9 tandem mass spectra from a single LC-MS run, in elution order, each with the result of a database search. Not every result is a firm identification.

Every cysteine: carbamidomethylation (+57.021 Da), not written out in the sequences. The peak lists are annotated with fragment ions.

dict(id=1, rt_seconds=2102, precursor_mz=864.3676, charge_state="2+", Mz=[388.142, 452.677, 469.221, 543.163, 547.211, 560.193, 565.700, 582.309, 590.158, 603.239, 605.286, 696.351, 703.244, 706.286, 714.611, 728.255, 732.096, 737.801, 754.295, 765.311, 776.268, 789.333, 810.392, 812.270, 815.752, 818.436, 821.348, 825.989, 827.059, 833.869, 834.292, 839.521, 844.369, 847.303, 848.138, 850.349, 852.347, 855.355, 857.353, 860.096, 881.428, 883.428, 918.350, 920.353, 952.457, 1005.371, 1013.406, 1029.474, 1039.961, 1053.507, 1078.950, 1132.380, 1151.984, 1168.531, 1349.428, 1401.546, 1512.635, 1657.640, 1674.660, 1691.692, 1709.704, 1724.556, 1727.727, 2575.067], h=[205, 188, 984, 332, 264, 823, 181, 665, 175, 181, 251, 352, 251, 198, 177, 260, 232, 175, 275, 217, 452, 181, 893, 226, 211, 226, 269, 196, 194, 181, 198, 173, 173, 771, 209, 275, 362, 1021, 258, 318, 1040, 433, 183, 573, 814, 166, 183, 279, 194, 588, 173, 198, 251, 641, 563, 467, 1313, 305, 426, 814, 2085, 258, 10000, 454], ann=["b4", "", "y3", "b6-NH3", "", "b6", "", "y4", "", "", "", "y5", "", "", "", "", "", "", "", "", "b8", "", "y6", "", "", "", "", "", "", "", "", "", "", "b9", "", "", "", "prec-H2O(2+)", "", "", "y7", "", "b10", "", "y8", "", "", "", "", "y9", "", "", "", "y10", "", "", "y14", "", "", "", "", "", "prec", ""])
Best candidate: SQGDGDDTAANNIM(ox)FR 0.99
Elemental formula: C68H106N22O29S
Theoretical neutral mass: 1726.7217 Da
Explained intensity: 59%
Cleavages seen: 10 of 15
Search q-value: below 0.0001

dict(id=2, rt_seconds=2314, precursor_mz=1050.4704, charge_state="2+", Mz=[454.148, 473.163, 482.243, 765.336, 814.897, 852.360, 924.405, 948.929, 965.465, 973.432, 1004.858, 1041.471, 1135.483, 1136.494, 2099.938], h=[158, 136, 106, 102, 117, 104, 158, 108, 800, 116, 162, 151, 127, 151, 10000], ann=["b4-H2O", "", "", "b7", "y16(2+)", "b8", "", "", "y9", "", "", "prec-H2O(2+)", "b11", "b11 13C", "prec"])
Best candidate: SHSCPPVSAPDPPSADTQLH 0.60

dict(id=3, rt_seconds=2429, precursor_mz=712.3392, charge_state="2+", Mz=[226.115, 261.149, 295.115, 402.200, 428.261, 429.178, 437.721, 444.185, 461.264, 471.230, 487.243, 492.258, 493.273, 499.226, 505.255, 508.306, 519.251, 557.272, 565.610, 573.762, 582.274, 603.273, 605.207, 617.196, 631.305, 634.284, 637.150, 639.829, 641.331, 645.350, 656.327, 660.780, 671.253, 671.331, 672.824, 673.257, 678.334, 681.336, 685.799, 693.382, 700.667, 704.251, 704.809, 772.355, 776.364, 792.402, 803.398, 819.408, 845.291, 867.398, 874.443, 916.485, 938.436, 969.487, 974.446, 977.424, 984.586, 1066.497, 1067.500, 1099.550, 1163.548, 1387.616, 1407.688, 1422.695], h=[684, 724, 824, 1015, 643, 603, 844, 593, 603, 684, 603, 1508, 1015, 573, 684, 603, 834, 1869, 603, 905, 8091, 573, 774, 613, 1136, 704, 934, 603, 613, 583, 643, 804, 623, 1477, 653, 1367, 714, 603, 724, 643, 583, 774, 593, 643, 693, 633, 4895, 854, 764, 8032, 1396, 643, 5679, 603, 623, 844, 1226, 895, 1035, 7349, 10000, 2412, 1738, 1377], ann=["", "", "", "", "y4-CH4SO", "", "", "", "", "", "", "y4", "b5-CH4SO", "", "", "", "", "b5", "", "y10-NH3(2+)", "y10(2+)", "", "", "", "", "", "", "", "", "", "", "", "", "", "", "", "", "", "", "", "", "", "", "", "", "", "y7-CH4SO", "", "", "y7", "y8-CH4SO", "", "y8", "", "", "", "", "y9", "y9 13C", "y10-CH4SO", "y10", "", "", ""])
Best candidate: IM(ox)PQAPYDGLM(ox)R 0.90
Elemental formula: C61H98N16O19S2
Theoretical neutral mass: 1422.6636 Da
Explained intensity: 57%
Cleavages seen: 5 of 11
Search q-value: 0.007

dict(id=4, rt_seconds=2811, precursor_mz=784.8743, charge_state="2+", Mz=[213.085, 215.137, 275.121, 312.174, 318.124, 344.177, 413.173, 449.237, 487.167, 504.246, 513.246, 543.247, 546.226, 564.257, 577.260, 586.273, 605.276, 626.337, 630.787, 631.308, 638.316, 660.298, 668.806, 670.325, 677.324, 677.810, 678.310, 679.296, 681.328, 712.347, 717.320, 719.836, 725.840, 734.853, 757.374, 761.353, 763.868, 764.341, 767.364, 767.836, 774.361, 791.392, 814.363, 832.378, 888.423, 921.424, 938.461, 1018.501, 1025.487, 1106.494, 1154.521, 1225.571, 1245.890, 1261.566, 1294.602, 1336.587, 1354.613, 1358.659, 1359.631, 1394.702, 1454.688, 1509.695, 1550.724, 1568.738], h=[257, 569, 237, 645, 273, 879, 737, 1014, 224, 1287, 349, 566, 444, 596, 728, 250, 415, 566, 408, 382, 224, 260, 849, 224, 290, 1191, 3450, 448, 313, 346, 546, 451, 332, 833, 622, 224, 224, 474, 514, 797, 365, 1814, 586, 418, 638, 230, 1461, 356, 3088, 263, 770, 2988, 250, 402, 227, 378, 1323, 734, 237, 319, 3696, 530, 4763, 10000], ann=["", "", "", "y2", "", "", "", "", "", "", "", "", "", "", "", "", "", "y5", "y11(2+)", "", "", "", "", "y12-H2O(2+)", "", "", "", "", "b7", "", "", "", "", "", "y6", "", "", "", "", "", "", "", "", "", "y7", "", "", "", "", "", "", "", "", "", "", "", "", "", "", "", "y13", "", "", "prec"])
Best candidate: NPPGVSEMMNLSHR 0.90
Elemental formula: C64H105N21O21S2
Theoretical neutral mass: 1567.7235 Da
Explained intensity: 29%
Cleavages seen: 6 of 13
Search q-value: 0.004

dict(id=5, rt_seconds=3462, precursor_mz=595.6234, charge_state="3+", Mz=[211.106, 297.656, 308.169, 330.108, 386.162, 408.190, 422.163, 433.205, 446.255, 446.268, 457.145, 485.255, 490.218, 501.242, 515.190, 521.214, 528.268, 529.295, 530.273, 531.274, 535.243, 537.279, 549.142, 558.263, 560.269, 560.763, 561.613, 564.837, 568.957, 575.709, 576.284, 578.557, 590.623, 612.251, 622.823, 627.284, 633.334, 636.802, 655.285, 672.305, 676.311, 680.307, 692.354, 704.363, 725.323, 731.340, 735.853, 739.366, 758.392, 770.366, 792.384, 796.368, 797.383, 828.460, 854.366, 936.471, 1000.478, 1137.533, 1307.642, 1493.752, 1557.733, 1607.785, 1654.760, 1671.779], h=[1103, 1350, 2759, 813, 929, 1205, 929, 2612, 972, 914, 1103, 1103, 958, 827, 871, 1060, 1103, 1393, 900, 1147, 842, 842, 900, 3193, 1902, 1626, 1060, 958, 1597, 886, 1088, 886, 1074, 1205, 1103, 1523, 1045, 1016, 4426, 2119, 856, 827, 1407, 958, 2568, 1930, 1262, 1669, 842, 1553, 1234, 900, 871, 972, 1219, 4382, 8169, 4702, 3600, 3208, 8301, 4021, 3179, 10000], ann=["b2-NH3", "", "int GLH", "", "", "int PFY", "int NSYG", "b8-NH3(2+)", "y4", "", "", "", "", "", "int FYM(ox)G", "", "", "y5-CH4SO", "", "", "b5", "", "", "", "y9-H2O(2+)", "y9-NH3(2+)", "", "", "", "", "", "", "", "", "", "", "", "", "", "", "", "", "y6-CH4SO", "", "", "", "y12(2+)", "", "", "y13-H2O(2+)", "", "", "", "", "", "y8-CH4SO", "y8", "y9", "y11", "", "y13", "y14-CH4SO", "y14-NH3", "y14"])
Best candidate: LNSYGLHPFYM(ox)GLEK 0.99
Elemental formula: C83H121N19O23S
Theoretical neutral mass: 1783.8603 Da
Explained intensity: 55%
Cleavages seen: 8 of 14
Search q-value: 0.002

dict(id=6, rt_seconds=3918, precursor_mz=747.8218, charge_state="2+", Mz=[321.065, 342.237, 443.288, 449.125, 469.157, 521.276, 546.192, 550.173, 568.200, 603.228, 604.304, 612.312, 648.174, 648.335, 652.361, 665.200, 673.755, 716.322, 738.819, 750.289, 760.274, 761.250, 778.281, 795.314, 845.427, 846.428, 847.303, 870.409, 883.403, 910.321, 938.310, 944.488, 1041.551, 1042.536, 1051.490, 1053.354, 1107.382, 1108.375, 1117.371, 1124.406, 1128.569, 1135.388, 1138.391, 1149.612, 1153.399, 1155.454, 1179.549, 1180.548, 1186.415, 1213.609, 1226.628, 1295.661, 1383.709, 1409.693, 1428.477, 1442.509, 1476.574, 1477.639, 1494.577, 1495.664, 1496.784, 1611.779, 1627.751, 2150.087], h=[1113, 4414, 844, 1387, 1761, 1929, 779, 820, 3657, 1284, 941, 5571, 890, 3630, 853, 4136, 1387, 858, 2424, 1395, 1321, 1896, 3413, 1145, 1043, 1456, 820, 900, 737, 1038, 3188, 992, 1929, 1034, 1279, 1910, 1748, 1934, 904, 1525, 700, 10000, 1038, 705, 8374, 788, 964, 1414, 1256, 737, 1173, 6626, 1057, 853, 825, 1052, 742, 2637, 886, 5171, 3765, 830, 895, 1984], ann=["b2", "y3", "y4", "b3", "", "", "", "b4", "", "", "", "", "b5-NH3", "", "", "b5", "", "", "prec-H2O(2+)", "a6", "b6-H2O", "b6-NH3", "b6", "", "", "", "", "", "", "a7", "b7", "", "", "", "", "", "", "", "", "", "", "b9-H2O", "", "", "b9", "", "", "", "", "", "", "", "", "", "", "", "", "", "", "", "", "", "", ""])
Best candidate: CCQTDLCNTPII 0.99
Elemental formula: C59H99N17O22S3
Theoretical neutral mass: 1493.6313 Da
Explained intensity: 37%
Cleavages seen: 8 of 11
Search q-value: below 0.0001

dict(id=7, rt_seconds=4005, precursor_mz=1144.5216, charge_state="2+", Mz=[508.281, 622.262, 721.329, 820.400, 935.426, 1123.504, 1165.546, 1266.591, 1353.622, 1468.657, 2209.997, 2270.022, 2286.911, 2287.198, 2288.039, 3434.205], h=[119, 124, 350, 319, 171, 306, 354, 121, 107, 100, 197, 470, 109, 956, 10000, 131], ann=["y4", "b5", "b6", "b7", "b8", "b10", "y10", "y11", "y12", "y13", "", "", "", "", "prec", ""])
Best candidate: YSGWQVVDSTPQETSDGLYR 0.90
Elemental formula: C100H146N26O36
Theoretical neutral mass: 2287.0393 Da
Explained intensity: 87%
Cleavages seen: 7 of 19
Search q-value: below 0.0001

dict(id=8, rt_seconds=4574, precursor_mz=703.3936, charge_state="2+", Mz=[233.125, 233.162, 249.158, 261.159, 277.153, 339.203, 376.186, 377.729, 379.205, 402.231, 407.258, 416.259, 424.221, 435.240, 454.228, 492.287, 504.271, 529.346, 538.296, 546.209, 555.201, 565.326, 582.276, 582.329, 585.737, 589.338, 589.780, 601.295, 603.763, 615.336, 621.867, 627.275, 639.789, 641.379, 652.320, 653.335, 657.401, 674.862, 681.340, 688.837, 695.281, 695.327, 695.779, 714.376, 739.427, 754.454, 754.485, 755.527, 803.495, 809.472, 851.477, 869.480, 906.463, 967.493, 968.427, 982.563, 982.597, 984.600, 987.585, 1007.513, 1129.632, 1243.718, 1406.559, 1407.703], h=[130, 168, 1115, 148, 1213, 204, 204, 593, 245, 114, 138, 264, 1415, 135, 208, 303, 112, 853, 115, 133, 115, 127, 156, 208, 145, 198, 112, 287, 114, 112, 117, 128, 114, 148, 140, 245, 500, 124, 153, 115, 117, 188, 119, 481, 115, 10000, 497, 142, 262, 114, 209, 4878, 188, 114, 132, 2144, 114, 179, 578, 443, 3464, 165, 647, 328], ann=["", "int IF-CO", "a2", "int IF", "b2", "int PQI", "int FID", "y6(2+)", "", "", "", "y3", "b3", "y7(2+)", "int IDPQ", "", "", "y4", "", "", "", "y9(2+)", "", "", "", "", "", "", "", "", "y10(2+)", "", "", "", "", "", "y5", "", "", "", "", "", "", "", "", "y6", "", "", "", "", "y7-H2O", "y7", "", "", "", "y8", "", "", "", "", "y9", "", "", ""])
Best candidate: YIFIDPQIIQR 0.99
Elemental formula: C67H104N16O17
Theoretical neutral mass: 1404.7765 Da
Explained intensity: 76%
Cleavages seen: 8 of 10
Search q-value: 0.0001

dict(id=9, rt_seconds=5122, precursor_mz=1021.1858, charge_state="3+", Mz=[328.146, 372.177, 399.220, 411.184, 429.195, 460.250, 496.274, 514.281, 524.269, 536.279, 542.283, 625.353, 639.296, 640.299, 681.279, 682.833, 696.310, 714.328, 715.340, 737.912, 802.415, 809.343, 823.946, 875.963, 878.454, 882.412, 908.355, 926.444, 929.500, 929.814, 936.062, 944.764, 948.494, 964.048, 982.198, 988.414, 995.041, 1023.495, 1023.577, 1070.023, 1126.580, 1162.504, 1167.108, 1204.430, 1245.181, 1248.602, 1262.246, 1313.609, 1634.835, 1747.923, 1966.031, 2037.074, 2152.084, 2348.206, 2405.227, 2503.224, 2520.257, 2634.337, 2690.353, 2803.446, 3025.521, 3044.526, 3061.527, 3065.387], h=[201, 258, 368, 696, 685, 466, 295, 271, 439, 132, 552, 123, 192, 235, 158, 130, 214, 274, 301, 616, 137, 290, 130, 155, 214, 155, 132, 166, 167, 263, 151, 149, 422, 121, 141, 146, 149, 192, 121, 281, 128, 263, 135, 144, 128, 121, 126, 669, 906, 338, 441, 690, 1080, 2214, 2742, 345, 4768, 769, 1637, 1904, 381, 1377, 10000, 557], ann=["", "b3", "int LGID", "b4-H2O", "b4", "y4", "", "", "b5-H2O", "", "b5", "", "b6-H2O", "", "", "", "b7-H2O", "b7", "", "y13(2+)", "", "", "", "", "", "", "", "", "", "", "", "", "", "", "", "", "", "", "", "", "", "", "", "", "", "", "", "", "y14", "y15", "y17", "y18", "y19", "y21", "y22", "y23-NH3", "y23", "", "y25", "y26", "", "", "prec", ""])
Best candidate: EELGIDGPVDAAFLCPNQHIVNVIQGQK 0.90
Elemental formula: C134H213N37O43S
Theoretical neutral mass: 3060.5339 Da
Explained intensity: 76%
Cleavages seen: 13 of 27
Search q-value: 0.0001

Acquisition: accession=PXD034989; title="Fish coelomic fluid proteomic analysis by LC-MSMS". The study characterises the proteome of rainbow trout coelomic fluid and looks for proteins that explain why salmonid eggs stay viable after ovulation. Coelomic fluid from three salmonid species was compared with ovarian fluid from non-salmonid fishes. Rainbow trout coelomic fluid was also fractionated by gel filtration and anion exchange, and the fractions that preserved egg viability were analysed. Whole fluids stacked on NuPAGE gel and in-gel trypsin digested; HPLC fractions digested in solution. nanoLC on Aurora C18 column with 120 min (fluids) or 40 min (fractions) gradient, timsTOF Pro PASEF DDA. Proteins were proteolysed with trypsin. The mass spectrometer was timsTOF Pro.